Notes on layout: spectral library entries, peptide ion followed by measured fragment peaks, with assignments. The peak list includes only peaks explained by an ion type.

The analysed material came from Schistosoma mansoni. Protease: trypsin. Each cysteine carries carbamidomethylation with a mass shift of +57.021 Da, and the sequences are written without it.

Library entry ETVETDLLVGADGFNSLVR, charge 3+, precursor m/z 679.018
1035.519 Th, 1000 <y10>;
792.437 Th, 647 <y7>;
175.119 Th, 310 <y1>;
907.460 Th, 264 <y8>;
588.346 Th, 214 <y5>;
213.087 Th, 139 <b2-H2O>;
978.497 Th, 109 <y9>;
229.118 Th, 97 <int(VE)>;
441.198 Th, 90 <b4-H2O>;
244.093 Th, 78 <int(GAD)>;
274.187 Th, 77 <y2>;
474.304 Th, 73 <y4>;
675.285 Th, 71 <b6>;
770.357 Th, 71 <b7-H2O>;
788.365 Th, 71 <b7>;
201.123 Th, 64 <int(TV)>;
173.129 Th, 63 <int(TV-CO)>;
657.269 Th, 58 <b6-H2O>
Assignment confidence: 0.98

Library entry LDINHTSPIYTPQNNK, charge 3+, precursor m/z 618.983
600.309 Th, 1000 <y5>;
136.076 Th, 542 <Y immonium>;
781.385 Th, 328 <b7>;
763.371 Th, 313 <b7-H2O>;
991.518 Th, 295 <b9>;
864.422 Th, 286 <y7>;
701.356 Th, 240 <y6>;
129.101 Th, 201 <y1-H2O>;
375.198 Th, 148 <y3>;
583.286 Th, 119 <y5-NH3>;
147.113 Th, 112 <y1>;
878.432 Th, 110 <b8>;
846.411 Th, 108 <y7-H2O>;
694.353 Th, 104 <b6>;
226.119 Th, 99 <int(PQ)>;
237.123 Th, 82 <int(YT-CO)>;
503.258 Th, 81 <y4>;
358.171 Th, 70 <y3-NH3>;
340.162 Th, 69 <int(PQN)>;
300.659 Th, 62 <y5^2>;
229.118 Th, 53 <b2>;
265.118 Th, 50 <int(YT)>;
593.306 Th, 42 <b5>
Assignment confidence: 0.99

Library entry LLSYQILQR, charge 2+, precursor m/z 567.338
86.097 Th, 1000 <L/I immonium>;
136.075 Th, 364 <Y immonium>;
175.119 Th, 211 <y1>;
907.497 Th, 183 <y7>;
199.180 Th, 169 <a2>;
84.045 Th, 80 <Q-NH3 immonium>;
227.175 Th, 60 <b2>;
101.071 Th, 58 <Q immonium>;
657.408 Th, 44 <y5>;
201.123 Th, 43 <int(LS)>;
529.345 Th, 39 <y4>;
820.470 Th, 39 <y6>
Assignment confidence: 0.98

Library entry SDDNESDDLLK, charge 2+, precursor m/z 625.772
147.113 Th, 1000 <y1>;
129.102 Th, 888 <y1-H2O>;
690.368 Th, 621 <y6>;
203.066 Th, 432 <b2>;
318.094 Th, 330 <b3>;
102.055 Th, 295 <E immonium>;
175.071 Th, 285 <a2>;
819.408 Th, 237 <y7>;
431.178 Th, 204 <int(SDDL)>;
260.197 Th, 171 <y2>;
933.447 Th, 160 <y8>;
373.282 Th, 159 <y3>
Assignment confidence: 0.99